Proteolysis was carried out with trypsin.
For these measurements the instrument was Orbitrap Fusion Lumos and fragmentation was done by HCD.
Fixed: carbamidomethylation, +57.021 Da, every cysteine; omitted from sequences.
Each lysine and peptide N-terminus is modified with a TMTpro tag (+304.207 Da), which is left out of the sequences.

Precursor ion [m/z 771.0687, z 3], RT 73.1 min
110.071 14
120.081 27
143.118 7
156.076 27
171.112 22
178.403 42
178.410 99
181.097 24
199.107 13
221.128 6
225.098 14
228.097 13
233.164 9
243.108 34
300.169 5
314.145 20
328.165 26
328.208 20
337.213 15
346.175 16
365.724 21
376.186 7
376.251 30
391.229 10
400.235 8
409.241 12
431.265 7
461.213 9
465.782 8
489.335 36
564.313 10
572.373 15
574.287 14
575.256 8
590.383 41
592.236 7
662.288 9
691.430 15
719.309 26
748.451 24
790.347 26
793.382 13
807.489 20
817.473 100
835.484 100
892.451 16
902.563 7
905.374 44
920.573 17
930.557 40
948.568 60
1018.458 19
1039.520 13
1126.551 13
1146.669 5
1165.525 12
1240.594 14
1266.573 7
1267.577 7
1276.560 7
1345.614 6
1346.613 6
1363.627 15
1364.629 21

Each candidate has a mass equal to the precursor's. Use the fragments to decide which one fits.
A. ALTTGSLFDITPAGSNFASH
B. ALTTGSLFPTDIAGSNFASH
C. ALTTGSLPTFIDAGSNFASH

Result: C, ALTTGSLPTFIDAGSNFASH. b and y ions matched: 16 for A, 17 for B and 21 for C.

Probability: 99%
Assigned peaks: imm(H) at 110.071; imm(F) at 120.081; y1 at 156.076; internal PT-CO at 171.112; internal PT-H2O at 181.097; internal PT at 199.107; y2-H2O at 225.098; y2 at 243.108; y3 at 314.145; internal PTF-H2O at 328.165; internal PTF at 346.175; internal FID at 376.186; b1 at 376.251; y4 at 461.213; b2 at 489.335; b3-H2O at 572.373; internal PTFID at 574.287; y5 at 575.256; b3 at 590.383; y6 at 662.288; b4 at 691.430; y7 at 719.309; b5 at 748.451; y8 at 790.347; a6 at 807.489; b6-H2O at 817.473; b6 at 835.484; y9 at 905.374; a7 at 920.573; b7-H2O at 930.557; b7 at 948.568; y10 at 1018.458; b9 at 1146.669; y11 at 1165.525; y12 at 1266.573; y12 13C at 1267.577; y13-H2O at 1345.614; y13-H2O 13C at 1346.613; y13 at 1363.627; y13 13C at 1364.629